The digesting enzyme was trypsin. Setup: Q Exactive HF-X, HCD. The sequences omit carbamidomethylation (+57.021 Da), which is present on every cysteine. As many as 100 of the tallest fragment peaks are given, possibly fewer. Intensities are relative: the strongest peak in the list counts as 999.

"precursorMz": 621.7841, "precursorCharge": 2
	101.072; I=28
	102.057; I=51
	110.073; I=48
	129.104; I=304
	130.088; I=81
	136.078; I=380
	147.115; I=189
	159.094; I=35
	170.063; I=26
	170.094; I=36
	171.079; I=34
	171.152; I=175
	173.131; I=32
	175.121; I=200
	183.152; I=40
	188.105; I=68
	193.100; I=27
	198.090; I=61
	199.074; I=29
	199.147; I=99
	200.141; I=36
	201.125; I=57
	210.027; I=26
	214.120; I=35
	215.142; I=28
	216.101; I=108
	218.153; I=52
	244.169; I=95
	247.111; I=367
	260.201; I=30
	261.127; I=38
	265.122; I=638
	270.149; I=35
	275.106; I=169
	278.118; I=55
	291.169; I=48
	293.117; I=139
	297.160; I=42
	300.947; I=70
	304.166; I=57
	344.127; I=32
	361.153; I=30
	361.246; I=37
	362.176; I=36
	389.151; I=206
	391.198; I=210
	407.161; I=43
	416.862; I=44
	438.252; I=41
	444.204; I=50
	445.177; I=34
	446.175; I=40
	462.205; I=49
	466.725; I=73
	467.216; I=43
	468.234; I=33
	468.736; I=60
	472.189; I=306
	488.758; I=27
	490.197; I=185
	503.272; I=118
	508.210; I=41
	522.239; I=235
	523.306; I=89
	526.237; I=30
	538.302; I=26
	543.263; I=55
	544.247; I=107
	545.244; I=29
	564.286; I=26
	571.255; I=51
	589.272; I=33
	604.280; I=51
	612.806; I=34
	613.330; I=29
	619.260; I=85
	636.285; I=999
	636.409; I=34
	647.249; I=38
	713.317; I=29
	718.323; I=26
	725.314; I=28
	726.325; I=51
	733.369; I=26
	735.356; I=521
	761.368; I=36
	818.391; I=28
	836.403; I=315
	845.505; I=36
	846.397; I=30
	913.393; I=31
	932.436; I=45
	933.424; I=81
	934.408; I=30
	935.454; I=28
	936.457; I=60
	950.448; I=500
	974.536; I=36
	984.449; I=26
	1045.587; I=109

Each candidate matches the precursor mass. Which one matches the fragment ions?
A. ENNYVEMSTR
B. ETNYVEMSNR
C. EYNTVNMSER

C
Matching b and y ions: 1 for A, 4 for B and 11 for C.

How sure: secure
Fragment ions: 102.057: a_1+ | 136.078: Y immonium | 173.131: int. TV-CO | 175.121: y_1+ | 188.105: int. NT-CO | 198.090: int. NT-H2O | 201.125: int. TV | 214.120: int. VN | 216.101: int. NT | 265.122: a_2+ | 275.106: b_2-H2O+ | 278.118: int. YN | 293.117: b_2+ | 304.166: y_2+ | 389.151: b_3-H2O+ | 391.198: y_3+ | 407.161: b_3+ | 466.725: y_8-H2O++ | 467.216: y_8-NH3++ | 490.197: b_4-H2O+ | 508.210: b_4+ | 522.239: y_4+ | 589.272: b_5-H2O+ | 619.260: y_5-NH3+ | 636.285: y_5+ | 718.323: y_6-NH3+ | 735.356: y_6+ | 818.391: y_7-H2O+ | 836.403: y_7+ | 932.436: y_8-H2O+ | 933.424: y_8-NH3+ | 950.448: y_8+